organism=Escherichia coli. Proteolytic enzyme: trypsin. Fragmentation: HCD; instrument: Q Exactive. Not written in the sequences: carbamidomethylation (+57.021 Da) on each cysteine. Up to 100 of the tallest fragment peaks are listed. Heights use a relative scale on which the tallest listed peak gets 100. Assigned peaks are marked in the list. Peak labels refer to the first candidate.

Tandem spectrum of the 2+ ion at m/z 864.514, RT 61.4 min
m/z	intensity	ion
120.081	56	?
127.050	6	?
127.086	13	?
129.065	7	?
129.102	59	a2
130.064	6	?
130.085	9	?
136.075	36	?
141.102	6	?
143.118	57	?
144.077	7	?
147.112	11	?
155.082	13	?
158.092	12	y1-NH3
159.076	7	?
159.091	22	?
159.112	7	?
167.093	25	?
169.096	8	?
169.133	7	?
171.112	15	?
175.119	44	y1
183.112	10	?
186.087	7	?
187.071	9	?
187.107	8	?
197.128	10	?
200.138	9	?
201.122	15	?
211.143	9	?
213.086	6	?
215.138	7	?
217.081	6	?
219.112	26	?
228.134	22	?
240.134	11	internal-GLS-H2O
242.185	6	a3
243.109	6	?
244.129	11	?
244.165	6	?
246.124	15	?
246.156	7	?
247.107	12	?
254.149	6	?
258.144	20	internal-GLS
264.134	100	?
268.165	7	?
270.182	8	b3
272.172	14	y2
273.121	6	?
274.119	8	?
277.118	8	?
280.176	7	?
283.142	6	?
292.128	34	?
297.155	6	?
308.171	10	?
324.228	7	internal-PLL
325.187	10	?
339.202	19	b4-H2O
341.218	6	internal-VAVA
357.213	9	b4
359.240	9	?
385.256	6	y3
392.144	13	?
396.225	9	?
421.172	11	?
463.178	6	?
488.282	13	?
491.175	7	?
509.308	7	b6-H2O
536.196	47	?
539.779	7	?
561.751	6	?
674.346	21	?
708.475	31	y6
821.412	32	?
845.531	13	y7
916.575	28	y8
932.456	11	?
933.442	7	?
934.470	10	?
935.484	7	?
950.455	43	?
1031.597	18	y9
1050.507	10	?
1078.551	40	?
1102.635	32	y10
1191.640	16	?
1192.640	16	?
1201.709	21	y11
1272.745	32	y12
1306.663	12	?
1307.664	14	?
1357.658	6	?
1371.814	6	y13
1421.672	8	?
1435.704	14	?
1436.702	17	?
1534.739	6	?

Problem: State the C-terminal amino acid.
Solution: It is arginine (R).

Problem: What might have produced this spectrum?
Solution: VGLSVAVADAHPLLIPR [99%]

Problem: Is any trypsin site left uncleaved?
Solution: Missed cleavages: none.